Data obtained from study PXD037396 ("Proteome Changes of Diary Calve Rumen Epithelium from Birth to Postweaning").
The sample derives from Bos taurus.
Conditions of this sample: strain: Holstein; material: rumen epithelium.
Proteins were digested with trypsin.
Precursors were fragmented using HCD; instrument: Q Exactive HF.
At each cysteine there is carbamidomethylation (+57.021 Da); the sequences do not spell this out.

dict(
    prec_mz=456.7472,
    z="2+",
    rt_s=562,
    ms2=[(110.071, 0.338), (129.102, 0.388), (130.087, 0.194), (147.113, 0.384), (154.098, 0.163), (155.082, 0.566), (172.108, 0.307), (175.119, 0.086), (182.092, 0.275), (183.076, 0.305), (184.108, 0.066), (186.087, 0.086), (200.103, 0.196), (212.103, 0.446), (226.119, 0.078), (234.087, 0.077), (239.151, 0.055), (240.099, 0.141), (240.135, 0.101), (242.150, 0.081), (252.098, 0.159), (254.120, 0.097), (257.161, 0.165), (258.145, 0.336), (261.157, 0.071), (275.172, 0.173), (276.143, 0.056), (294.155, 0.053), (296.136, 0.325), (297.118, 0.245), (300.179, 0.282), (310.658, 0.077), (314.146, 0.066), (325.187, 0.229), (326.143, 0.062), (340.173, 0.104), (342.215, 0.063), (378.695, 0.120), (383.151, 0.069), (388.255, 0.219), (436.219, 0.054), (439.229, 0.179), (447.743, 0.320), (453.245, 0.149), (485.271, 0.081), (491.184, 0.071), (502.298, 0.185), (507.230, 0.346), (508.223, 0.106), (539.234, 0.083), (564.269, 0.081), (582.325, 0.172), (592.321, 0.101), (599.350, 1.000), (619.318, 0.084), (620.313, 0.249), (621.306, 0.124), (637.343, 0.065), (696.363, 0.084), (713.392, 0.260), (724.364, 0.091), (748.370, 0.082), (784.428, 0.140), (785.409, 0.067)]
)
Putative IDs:
1. QANPNLQK | secure
Calculated mass: 911.4825 Da
Intensity explained: 70%
Bonds covered: 7 of 7
Measured neutral mass: 911.480 Da
Assigned peaks: 129.102 = y1-18, 130.087 = y1-17, 147.113 = y1, 172.108 = a2, 182.092 = b2-18, 183.076 = b2-17, 184.108 = NP-28 internal, 186.087 = AN internal, 200.103 = b2, 212.103 = NP internal, 242.150 = LQ internal, 257.161 = y2-18, 258.145 = y2-17, 275.172 = y2, 296.136 = b3-18, 297.118 = b3-17, 300.179 = y5^2, 314.146 = b3, 325.187 = PNL internal, 326.143 = NPN internal, 388.255 = y3, 439.229 = NPNL internal, 447.743 = p-18^2, 453.245 = PNLQ internal, 485.271 = y4-17, 502.298 = y4, 507.230 = b5-18, 582.325 = y5-17, 599.350 = y5, 620.313 = b6-18, 696.363 = y6-17, 713.392 = y6, 748.370 = b7-18, 784.428 = y7